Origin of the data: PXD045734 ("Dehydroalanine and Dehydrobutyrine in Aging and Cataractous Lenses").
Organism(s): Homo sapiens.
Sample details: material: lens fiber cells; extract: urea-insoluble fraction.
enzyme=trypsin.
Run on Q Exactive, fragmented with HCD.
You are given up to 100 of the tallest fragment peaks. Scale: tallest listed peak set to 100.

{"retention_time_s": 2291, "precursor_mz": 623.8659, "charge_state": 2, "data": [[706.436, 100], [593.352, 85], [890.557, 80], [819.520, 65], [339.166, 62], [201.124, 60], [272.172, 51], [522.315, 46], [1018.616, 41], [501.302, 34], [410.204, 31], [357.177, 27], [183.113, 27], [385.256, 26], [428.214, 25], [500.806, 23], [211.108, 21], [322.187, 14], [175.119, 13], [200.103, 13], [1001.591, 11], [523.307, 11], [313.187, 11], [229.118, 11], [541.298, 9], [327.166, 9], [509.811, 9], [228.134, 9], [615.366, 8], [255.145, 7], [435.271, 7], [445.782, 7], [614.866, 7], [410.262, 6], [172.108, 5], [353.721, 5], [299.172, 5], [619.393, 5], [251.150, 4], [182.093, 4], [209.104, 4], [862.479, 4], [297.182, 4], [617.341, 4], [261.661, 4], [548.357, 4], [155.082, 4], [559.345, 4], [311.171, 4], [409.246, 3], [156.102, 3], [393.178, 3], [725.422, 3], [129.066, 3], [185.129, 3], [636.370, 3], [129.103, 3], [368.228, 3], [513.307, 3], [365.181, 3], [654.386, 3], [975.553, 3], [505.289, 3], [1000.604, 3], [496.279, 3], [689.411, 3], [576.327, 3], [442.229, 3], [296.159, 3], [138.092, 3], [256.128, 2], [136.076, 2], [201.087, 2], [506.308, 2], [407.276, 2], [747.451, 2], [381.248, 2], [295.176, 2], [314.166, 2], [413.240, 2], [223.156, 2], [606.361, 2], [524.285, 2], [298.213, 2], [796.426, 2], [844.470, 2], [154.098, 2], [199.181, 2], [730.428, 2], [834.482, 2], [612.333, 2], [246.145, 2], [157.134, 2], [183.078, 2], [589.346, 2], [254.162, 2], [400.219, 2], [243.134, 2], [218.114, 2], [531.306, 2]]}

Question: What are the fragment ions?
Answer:
m/z 175.119: y1
m/z 272.172: y2
m/z 385.256: y3
m/z 522.315: y4
m/z 593.352: y5
m/z 297.182: y5^2+
m/z 706.436: y6
m/z 353.721: y6^2+
m/z 819.520: y7
m/z 410.262: y7^2+
m/z 890.557: y8
m/z 445.782: y8^2+
m/z 1018.616: y9
m/z 509.811: y9^2+
m/z 559.345: y10^2+
m/z 229.118: b2
m/z 357.177: b3
m/z 428.214: b4
m/z 541.298: b5
m/z 654.386: b6
m/z 725.422: b7
m/z 862.479: b8
m/z 975.553: b9
m/z 254.162: y2-18
m/z 255.145: y2-17
m/z 368.228: y3-17
m/z 505.289: y4-17
m/z 576.327: y5-17
m/z 689.411: y6-17
m/z 1001.591: y9-17
m/z 501.302: y9-17^2+
m/z 211.108: b2-18
m/z 339.166: b3-18
m/z 410.204: b4-18
m/z 636.370: b6-18
m/z 844.470: b8-18
m/z 201.124: a2
m/z 400.219: a4
m/z 513.307: a5
m/z 834.482: a8
m/z 614.866: precursor-18^2+
m/z 157.134: internal-AL-28
m/z 172.108: internal-QA-28
m/z 185.129: internal-AL
m/z 200.103: internal-QA
m/z 209.104: internal-AH
m/z 223.156: internal-HL-28
m/z 228.134: internal-VQ
m/z 251.150: internal-HL
m/z 298.213: internal-ALL
m/z 299.172: internal-VQA
m/z 313.187: internal-QAL
m/z 322.187: internal-LAH
m/z 435.271: internal-LLAH
m/z 615.366: precursor-18^2+ iso1

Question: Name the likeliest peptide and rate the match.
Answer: EVQALLAHLPR, probability 99%

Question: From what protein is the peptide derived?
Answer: Phosphatidylinositol 4-phosphate 5-kinase-like protein 1 (PIP5KL1, Q5T9C9), residues 159 to 169.

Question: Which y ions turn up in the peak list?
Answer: y1, y2, y3, y4, y5, y6, y7, y8, y9 and y10.

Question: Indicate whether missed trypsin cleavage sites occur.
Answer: No missed cleavages.